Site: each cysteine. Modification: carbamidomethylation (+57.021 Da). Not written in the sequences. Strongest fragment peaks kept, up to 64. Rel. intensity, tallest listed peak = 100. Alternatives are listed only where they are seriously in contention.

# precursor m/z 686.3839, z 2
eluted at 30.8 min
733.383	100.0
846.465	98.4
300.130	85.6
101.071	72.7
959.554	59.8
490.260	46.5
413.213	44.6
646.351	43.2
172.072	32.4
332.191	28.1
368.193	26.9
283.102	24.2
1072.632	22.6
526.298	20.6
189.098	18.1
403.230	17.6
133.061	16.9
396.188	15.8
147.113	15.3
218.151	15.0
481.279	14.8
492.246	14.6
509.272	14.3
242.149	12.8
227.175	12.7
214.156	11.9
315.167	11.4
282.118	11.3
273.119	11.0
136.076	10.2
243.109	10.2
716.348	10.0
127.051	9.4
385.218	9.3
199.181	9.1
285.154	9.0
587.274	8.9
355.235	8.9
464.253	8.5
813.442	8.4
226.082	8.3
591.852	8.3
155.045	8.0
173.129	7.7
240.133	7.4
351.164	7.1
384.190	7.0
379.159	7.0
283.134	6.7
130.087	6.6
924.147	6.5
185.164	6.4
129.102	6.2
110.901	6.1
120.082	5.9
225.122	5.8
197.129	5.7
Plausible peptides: {"GNQLLISGVSANAK": "high, 99%"}
PTMs: none | Formula: C58H102N18O20 | Theoretical neutral mass: 1370.7518 Da | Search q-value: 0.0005
Fragment annotation: immonium Q (101.071), y1-H2O (129.102), y1-NH3 (130.087), y1 (147.113), b2-NH3 (155.045), b2 (172.072), int LL-CO (199.181), int QL-CO (214.156), y2 (218.151), int LL (227.175), int QL (242.149), int NQ (243.109), int SAN (273.119), b3-H2O (282.118), b3-NH3 (283.102), b3 (300.130), y3-NH3 (315.167), y3 (332.191), int QLL (355.235), y4-H2O (385.218), b4-NH3 (396.188), y4 (403.230), b4 (413.213), y5 (490.260), b5-NH3 (509.272), b5 (526.298), y12-H2O²⁺ (591.852), y7 (646.351), y8-NH3 (716.348), y8 (733.383), y9 (846.465), y10 (959.554), y11 (1072.632)

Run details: Protease: trypsin. Fragmentation: HCD; instrument: Q Exactive HF.